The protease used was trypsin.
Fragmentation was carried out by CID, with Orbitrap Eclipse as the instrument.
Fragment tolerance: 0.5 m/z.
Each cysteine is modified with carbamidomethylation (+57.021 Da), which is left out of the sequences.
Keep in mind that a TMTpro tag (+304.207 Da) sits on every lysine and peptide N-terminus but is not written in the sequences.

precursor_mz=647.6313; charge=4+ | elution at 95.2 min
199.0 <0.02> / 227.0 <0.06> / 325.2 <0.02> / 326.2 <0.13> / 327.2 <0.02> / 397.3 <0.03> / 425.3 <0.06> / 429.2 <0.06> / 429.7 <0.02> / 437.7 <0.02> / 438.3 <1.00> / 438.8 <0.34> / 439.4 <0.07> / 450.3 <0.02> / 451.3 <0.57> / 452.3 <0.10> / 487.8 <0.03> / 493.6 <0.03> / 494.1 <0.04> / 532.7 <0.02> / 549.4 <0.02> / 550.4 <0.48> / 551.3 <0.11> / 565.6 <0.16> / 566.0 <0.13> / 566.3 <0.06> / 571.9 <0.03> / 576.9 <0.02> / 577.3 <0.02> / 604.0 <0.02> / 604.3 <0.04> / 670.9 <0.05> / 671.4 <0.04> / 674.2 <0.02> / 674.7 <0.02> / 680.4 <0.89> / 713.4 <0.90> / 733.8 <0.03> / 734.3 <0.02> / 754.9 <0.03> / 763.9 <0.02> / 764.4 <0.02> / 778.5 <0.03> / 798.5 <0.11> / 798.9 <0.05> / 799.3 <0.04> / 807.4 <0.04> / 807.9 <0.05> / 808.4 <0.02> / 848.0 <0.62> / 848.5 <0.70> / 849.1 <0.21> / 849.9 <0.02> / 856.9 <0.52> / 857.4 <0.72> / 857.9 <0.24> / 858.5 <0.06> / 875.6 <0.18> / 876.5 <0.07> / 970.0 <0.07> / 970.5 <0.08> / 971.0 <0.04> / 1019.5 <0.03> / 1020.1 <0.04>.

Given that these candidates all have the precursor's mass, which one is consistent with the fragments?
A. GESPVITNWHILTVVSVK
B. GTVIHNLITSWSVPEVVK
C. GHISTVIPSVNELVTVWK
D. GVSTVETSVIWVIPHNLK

Final answer: B, GTVIHNLITSWSVPEVVK.

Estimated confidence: secure
Assignments: y1 at 451.3 | y2 at 550.4 | y4 at 778.5 | y5 at 875.6 | y5(2+) at 438.3 | b10(2+) at 670.9 | b11(2+) at 763.9 | b12(2+) at 807.4 | b13(2+) at 857.4 | b15(2+) at 970.0 | b16(2+) at 1019.5 | b12-18(2+) at 798.5 | b13-18(2+) at 848.0 | y1+i at 452.3 | y2+i at 551.3 | y5+i at 876.5